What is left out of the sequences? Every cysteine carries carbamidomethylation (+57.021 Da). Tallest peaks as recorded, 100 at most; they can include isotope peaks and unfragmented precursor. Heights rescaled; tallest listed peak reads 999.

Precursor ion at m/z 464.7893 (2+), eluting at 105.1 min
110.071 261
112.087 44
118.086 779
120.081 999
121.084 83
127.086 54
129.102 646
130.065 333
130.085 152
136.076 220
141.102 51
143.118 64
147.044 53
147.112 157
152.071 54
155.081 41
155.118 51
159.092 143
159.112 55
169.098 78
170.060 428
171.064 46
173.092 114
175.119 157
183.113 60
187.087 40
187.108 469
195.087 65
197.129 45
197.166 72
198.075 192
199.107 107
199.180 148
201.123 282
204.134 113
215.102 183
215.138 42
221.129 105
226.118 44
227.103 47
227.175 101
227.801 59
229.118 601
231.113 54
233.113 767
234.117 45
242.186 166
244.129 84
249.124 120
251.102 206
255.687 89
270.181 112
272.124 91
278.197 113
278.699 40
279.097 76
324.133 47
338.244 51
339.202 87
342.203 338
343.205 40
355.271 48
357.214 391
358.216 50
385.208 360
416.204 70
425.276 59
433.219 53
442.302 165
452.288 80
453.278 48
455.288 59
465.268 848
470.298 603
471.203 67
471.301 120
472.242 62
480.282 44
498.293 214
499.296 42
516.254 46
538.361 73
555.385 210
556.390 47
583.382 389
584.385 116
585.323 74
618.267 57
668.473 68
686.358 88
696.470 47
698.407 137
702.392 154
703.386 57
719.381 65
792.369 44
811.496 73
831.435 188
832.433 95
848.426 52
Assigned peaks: 118.086 is y1 +V, 233.113 is y2 +D, 242.186 is b2 +LK, 357.214 is b3 +D, 470.298 is b4 +I, 583.382 is b5 +I, 696.470 is b6 +L, 811.496 is b7 +D, 215.102 is y2-H2O, 339.202 is b3-H2O, 452.288 is b4-H2O, 442.302 is a4, 555.385 is a5, 668.473 is a6, 342.203 is int. DII, 455.288 is int. DIIL, 234.117 is y2 iso1, 343.205 is int. DII iso1, 358.216 is b3 iso1, 471.301 is b4 iso1, 556.390 is a5 iso1, 584.385 is b5 iso1
Sequence: LKDIILDV
Confidence: secure, 99%
Modifications: none; Calculated monoisotopic mass: 927.5641 Da; Mass error: -0.0 ppm; Share of listed intensity explained: 30%; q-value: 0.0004; Species: Mus musculus; Measured neutral mass: 927.564 Da; Residues whose order the peaks leave open: L1-K2

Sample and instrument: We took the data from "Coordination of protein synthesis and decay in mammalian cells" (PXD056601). The biological material was derived from Mus musculus. Digestion protease: trypsin. Recorded with HCD fragmentation (instrument: Orbitrap Exploris 480).